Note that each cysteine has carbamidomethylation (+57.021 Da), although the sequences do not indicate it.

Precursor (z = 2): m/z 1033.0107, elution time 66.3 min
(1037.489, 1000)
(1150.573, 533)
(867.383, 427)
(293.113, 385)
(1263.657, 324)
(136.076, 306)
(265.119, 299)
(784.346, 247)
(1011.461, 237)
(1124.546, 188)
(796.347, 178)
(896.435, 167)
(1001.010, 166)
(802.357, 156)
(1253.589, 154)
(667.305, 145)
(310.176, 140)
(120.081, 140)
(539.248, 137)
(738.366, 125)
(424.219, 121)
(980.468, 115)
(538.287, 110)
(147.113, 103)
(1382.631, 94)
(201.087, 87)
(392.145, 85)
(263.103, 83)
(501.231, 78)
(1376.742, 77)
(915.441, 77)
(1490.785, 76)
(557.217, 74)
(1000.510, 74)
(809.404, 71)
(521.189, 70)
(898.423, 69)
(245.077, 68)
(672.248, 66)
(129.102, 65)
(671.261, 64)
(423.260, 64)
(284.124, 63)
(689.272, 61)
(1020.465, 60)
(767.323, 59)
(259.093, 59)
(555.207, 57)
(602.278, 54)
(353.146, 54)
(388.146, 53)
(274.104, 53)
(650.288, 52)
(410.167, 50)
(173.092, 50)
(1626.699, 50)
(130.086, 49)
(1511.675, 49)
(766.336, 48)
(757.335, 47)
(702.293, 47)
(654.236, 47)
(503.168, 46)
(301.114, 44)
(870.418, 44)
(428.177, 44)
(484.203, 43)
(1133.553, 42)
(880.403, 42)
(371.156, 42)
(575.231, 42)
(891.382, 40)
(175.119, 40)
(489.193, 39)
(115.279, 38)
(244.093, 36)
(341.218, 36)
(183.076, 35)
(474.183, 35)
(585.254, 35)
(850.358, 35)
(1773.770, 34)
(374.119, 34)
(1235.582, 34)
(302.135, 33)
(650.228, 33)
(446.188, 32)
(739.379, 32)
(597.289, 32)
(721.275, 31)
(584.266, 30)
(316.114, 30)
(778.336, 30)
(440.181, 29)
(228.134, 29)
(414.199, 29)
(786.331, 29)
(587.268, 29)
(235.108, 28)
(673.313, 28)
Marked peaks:
* 147.113 = y1
* 310.176 = y2
* 424.219 = y3
* 539.248 = y4
* 667.305 = y5
* 796.347 = y6
* 867.383 = y7
* 980.468 = y8
* 1037.489 = y9
* 1150.573 = y10
* 1263.657 = y11
* 1376.742 = y12
* 1490.785 = y13
* 201.087 = b2
* 302.135 = b3
* 446.188 = b5
* 575.231 = b6
* 689.272 = b7
* 802.357 = b8
* 915.441 = b9
* 129.102 = y1-18
* 130.086 = y1-17
* 778.336 = y6-18
* 850.358 = y7-17
* 1020.465 = y9-17
* 1133.553 = y10-17
* 183.076 = b2-18
* 284.124 = b3-18
* 371.156 = b4-18
* 428.177 = b5-18
* 557.217 = b6-18
* 671.261 = b7-18
* 672.248 = b7-17
* 784.346 = b8-18
* 898.423 = b9-17
* 173.092 = a2
* 228.134 = int NL
* 244.093 = int EN
* 274.104 = int SGE
* 301.114 = int GEN
* 341.218 = int NLL
* 388.146 = int SGEN
* 414.199 = int GENL
* 136.076 = immonium Y
Ranking:
1. EATSGENLLIGIAEQDNYK: firm
Modifications: none; Theoretical neutral mass: 2064.0011 Da; Mass error: +2.8 ppm; Matched intensity: 57%; Bonds covered: 16 of 18; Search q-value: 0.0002; Peptide ends: one end was not made by the enzyme; Residues the ladder does not order: E1-A2, S4-G5

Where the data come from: Protease used: trypsin. Instrument used: Orbitrap Exploris 480. Fragmentation used: HCD.